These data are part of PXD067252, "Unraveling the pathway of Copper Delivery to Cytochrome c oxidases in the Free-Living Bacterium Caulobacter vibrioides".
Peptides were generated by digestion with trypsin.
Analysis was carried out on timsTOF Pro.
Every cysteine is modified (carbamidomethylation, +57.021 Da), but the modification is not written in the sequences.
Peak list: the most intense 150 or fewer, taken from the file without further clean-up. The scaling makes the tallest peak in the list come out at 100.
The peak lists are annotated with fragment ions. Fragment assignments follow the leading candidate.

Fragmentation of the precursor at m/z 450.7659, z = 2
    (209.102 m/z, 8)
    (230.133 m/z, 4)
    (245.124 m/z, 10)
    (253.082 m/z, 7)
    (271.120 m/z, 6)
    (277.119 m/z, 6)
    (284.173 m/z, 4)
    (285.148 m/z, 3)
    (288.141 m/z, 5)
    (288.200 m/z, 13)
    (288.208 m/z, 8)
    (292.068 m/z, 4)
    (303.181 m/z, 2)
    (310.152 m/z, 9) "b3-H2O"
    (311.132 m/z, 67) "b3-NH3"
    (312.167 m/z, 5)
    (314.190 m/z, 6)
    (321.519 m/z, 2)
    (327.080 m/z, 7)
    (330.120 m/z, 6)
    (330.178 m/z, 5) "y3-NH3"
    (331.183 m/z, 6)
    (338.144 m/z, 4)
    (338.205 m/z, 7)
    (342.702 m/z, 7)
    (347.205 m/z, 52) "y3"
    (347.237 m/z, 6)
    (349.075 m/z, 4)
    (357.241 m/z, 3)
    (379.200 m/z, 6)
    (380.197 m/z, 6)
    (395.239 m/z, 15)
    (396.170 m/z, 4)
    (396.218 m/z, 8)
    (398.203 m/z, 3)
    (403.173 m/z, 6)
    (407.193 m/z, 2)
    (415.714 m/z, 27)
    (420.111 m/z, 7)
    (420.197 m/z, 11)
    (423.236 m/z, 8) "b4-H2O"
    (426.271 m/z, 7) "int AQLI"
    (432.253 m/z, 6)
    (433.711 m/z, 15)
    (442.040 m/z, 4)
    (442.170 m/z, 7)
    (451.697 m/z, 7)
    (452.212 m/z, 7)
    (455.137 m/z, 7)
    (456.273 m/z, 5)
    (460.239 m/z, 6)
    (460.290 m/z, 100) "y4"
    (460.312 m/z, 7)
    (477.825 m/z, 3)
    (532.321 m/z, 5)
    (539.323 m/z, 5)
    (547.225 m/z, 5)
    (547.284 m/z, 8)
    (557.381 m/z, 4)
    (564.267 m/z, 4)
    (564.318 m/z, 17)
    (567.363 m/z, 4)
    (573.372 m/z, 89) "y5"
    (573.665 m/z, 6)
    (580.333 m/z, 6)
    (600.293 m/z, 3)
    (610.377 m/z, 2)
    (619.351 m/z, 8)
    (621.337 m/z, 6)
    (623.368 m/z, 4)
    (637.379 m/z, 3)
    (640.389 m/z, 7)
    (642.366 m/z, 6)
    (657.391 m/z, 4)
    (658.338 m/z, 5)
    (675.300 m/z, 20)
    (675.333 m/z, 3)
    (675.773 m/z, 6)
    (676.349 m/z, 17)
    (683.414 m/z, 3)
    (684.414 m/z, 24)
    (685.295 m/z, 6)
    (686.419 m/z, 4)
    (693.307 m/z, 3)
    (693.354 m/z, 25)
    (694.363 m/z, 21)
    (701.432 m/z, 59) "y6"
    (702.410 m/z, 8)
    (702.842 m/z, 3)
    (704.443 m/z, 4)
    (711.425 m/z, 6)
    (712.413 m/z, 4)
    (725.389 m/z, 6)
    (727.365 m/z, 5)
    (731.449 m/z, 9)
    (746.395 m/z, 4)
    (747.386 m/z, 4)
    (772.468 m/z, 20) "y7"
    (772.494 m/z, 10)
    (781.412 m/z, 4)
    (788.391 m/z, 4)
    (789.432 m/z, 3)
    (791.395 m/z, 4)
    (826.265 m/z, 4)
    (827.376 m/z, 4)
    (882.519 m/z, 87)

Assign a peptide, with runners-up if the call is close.
QAQLITAR [very high]

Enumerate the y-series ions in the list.
y3, y4, y5, y6 and y7.

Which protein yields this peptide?
Cystine transport system permease protein (CCNA_01507, A0A0H3C842), residues 174 to 181.

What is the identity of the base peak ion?
m/z 460.290: y4, the last 4 residues (ITAR), charge 1+.

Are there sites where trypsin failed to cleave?
No missed cleavages.